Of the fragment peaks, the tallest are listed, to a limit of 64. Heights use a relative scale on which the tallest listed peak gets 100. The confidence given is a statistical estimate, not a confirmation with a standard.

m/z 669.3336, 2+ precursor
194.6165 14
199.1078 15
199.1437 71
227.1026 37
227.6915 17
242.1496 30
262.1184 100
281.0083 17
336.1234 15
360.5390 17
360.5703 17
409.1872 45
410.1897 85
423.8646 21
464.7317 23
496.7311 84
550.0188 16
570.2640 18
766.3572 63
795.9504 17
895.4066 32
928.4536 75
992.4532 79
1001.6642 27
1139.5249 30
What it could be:
1. VVFPEGGM[Oxidation]QVMK - 0.50
2. VVFPEGGMQVM[Oxidation]K - 0.40
Localization is not certain.
Protein match: Translation initiation factor IF-3 (infC, Q8KAM9)
Matched peaks, taking the likeliest candidate:
194.6165 14 ?
199.1078 15 ?
199.1437 71 b2
227.1026 37 ?
227.6915 17 ?
242.1496 30 ?
262.1184 100 ?
281.0083 17 ?
336.1234 15 ?
360.5390 17 ?
360.5703 17 ?
409.1872 45 ?
410.1897 85 ?
423.8646 21 ?
464.7317 23 y9-CH4SO^2
496.7311 84 y9^2
550.0188 16 ?
570.2640 18 y10^2
766.3572 63 y7
795.9504 17 ?
895.4066 32 y8
928.4536 75 y9-CH4SO
992.4532 79 y9
1001.6642 27 ?
1139.5249 30 y10

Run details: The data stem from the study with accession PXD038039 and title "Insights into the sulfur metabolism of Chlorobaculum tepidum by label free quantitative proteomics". Organism(s): Chlorobaculum tepidum TLS. Experimental condition: material: whole cell lysate; time: 20 hours post incubation. Enzyme: trypsin. The peptide ions were fragmented by HCD.